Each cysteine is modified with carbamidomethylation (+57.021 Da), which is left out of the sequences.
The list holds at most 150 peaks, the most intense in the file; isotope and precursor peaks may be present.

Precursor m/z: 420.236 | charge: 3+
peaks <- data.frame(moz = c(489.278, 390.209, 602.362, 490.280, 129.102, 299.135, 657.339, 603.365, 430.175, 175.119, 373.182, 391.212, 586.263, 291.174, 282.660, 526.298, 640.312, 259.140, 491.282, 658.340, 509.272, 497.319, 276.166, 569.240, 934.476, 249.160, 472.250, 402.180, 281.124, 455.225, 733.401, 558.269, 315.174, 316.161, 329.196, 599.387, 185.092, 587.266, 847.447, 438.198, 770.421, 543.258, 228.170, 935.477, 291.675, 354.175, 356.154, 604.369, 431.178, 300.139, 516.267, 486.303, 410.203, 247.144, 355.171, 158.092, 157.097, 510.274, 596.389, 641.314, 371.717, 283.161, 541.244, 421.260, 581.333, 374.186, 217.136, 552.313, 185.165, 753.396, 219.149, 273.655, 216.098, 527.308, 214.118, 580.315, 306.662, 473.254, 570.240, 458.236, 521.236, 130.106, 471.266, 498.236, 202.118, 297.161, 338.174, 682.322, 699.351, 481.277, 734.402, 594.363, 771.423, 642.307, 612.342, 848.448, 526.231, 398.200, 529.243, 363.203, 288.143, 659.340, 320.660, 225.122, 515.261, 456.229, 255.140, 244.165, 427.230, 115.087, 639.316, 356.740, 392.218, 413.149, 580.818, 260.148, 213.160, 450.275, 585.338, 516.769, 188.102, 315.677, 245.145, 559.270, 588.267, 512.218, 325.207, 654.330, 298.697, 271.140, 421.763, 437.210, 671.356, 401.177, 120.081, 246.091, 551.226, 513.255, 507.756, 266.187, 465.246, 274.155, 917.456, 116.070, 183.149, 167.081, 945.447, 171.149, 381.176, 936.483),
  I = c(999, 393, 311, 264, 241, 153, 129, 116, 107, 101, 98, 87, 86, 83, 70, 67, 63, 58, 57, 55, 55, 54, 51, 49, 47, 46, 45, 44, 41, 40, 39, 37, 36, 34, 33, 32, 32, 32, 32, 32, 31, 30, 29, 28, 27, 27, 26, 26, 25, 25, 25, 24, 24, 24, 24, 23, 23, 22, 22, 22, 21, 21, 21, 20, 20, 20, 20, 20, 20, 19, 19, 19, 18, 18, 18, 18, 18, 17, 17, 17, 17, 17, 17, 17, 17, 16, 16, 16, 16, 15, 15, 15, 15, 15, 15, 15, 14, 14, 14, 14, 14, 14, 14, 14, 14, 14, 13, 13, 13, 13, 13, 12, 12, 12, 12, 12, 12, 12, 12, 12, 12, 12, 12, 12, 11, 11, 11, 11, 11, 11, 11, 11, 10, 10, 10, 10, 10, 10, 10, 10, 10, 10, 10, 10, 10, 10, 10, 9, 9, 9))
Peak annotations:
157.097,int. PS-CO
158.092,y1-NH3
167.081,int. PS-H2O
175.119,y1
185.092,int. PS
185.165,int. LV-CO
188.102,int. NT-CO
213.160,int. LV
214.118,int. VN
216.098,int. NT
228.170,b2
245.145,y4^2
246.091,int. NM
255.140,b5-NH3^2
259.140,y2-NH3
276.166,y2
281.124,int. PSN-H2O
299.135,int. PSN
300.139,int. PSN isotope
320.660,b6-NH3^2
373.182,y3-NH3
374.186,y3-NH3 isotope
390.209,y3
391.212,y3 isotope
392.218,y3 2nd isotope
427.230,int. KPSN
430.175,int. PSNM
431.178,int. PSNM isotope
471.266,y4-H2O
472.250,y4-NH3
473.254,y4-NH3 isotope
489.278,y4
490.280,y4 isotope
491.282,y4 2nd isotope
507.756,y9-NH3^2
509.272,b5-NH3
510.274,b5-NH3 isotope
516.267,y9^2
516.769,y9^2 isotope
526.298,b5
543.258,int. PSNML
580.315,y10^2
580.818,y10^2 isotope
585.338,y5-NH3
602.362,y5
603.365,y5 isotope
604.369,y5 2nd isotope
640.312,b6-NH3
641.314,b6-NH3 isotope
657.339,b6
658.340,b6 isotope
659.340,b6 2nd isotope
733.401,y6
734.402,y6 isotope
753.396,b7-NH3
770.421,b7
771.423,b7 isotope
847.447,y7
848.448,y7 isotope
917.456,y8-NH3
934.476,y8
935.477,y8 isotope
936.483,y8 2nd isotope
Top hit: VKPSNMLVNTR
Reliability: 99%
Mods: none | Elemental formula: C53H95N17O16S | Bond coverage: 10 of 10 | Protein: Dual specificity mitogen-activated protein kinase kinase 5 (MAP2K5, Q13163) | Location: 284-294 | Species: Homo sapiens | Neutral mass: 1257.686 Da

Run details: Sample origin: Homo sapiens. The fragments were produced by HCD.